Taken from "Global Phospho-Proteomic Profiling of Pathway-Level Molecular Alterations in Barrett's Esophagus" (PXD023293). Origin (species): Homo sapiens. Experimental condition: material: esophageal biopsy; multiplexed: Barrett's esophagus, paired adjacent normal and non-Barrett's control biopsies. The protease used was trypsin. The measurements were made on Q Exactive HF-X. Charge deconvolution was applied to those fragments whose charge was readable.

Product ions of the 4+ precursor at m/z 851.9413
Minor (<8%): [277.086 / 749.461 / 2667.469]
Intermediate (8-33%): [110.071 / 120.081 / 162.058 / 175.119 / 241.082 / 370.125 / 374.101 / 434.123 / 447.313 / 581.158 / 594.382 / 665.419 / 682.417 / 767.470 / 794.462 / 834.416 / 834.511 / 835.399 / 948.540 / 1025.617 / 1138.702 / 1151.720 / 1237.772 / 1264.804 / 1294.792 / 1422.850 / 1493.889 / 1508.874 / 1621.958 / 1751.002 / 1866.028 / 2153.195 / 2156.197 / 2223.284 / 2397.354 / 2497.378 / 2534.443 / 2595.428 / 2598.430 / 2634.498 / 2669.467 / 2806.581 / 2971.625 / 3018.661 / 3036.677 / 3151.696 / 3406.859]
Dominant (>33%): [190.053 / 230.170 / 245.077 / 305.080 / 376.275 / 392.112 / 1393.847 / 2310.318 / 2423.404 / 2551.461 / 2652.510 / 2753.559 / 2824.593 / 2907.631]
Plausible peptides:
1. (ac)-M(ox)DEM(ox)ATTQISK(tmt)DELDELK(tmt)EAFAK(tmt) [firm]
Monoisotopic mass: 3403.7347 Da
Matched intensity: 81%
Bond coverage: 22 of 22
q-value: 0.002
Protein: Plastin-3 (PLS3, P13797)
Taxon: Homo sapiens
Order not shown by the fragments: none
Fragment ions:
- y1, 376.275
- y2, 447.313
- y3, 594.382
- y4, 665.419
- y5, 794.462
- y6, 1151.720
- y7, 1264.804
- y8, 1393.847
- y9, 1508.874
- y10, 1621.958
- y11, 1751.002
- y12, 1866.028
- y13, 2223.284
- y14, 2310.318
- y15, 2423.404
- y16, 2551.461
- y17, 2652.510
- y18, 2753.559
- y19, 2824.593
- y20, 2971.625
- b1, 190.053
- b2, 305.080
- b3, 434.123
- b4, 581.158
- y16-NH3, 2534.443
- y17-H2O, 2634.498
- y19-H2O, 2806.581
- y20-CH4SO, 2907.631
- y21-CH4SO, 3036.677
- y22-CH4SO, 3151.696
- b2-CH4SO, 241.082
- b3-CH4SO, 370.125
- a1, 162.058
- a2, 277.086
- internal DE, 245.077
- internal DEM(ox)-H2O, 374.101
- internal DEM(ox), 392.112
- F immonium, 120.081
- cleaved tag, 230.170